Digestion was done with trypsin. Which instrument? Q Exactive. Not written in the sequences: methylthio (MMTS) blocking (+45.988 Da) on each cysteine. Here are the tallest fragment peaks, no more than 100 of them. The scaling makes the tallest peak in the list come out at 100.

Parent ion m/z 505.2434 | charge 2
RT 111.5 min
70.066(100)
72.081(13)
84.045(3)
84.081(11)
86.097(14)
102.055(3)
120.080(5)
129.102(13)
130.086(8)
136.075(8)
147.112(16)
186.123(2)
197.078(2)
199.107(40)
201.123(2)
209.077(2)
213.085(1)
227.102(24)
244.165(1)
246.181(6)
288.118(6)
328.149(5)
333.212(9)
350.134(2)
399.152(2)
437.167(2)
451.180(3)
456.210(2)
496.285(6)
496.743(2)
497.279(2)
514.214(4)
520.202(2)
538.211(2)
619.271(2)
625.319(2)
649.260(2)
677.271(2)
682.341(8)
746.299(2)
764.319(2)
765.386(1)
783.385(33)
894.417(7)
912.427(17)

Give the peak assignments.
147.112 = y1, 246.181 = y2, 333.212 = y3, 625.319 = y5, 682.341 = y6, 783.385 = y7, 912.427 = y8, 227.102 = b2, 328.149 = b3, 514.214 = b5, 677.271 = b6, 129.102 = y1-H2O, 130.086 = y1-NH3, 894.417 = y8-H2O, 746.299 = b7-H2O, 199.107 = a2, 288.118 = int. ETG, 350.134 = int. GEY, 437.167 = int. GEYS, 451.180 = int. TGEY, 70.066 = imm(P), 72.081 = imm(V), 84.045 = imm(E-H2O), 84.081 = imm(K-NH3), 102.055 = imm(E), 136.075 = imm(Y)

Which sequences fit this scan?
PETGEYSVK
Estimated confidence: 0.99
Other candidates: nothing close

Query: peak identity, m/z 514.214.
The ion b5 accounts for m/z 514.214: the first 5 residues (PETGE), charge 1+.

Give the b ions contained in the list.
b2, b3, b5 and b6.

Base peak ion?
The peak at m/z 70.066 is the ion imm(P), which here means the immonium ion of proline.

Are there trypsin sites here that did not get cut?
Missed cleavages: none.